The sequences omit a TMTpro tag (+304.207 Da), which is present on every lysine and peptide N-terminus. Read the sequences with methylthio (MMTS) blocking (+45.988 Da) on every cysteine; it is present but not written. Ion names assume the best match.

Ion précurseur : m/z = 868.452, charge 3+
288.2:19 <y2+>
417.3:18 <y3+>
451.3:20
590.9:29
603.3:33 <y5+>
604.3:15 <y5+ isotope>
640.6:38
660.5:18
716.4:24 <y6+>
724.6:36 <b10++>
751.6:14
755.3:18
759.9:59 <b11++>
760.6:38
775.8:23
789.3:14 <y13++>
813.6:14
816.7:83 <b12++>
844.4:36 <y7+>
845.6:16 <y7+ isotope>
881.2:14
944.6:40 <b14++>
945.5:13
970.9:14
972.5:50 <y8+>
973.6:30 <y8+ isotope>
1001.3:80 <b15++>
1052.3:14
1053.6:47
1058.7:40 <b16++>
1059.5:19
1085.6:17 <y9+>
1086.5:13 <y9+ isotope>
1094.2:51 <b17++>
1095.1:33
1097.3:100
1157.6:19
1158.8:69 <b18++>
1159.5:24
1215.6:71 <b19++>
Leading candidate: HQADIASYQEAIQQLDAELR
Reliability: 0.99
Modifications: only the fixed ones; Formula: C106[13C]7H180N30[15N]2O38; Theoretical neutral mass: 2602.3312 Da; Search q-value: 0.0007; From protein: Neurofilament heavy polypeptide (NEFH, P12036); Position in protein: 353-372; Species: Homo sapiens; Stretches of unproven order: H1-S7, Y8-E10

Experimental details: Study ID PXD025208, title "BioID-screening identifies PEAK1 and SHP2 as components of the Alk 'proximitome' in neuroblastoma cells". Sample species: Homo sapiens. Recorded for this sample: strain: neuroblastoma cell line expressing inducible ALK-BirA*; material: cells; extract: streptavidin pull-down of biotinylated proteins. Protease for the digest: trypsin. How were the spectra acquired? On Orbitrap Fusion Lumos, using CID. Low-resolution MS/MS; allow 0.5 m/z on fragment masses.